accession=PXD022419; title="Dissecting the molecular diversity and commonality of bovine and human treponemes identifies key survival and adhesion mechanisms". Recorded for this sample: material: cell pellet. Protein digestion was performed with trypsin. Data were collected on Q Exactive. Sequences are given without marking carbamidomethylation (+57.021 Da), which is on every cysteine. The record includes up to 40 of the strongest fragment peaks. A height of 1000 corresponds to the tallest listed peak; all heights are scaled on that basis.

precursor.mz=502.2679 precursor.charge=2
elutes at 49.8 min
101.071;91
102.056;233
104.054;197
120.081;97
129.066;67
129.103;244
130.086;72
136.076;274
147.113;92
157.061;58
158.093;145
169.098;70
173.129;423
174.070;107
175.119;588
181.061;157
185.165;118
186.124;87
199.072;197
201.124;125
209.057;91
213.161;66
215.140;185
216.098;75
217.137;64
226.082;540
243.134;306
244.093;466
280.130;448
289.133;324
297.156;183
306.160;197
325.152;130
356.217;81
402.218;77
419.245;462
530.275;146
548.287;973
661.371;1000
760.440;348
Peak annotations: 175.119 y1 +R, 306.160 y2 +M, 419.245 y3 +I, 548.287 y4 +E, 661.371 y5 +L, 760.440 y6 +V, 244.093 b2 +EN, 158.093 y1-NH3, 289.133 y2-NH3, 402.218 y3-NH3, 530.275 y4-H2O, 226.082 b2-H2O, 325.152 b3-H2O, 102.056 a1, 216.098 a2, 185.165 internal VL-CO, 213.161 internal VL, 215.140 internal LE-CO, 243.134 internal LE, 356.217 internal LEI, 104.054 immonium M
Best hit: ENVLEIMR
Confidence: firm
Not ruled out: none close
Molecular formula: C42H74N12O14S
Explained intensity: 69%
Cleavages seen: 6 of 7
From protein: Uncharacterized protein (HMPREF9195_01223, A0AA87NUK7)
Measured neutral mass: 1002.521 Da
Residues the ladder does not order: E1-N2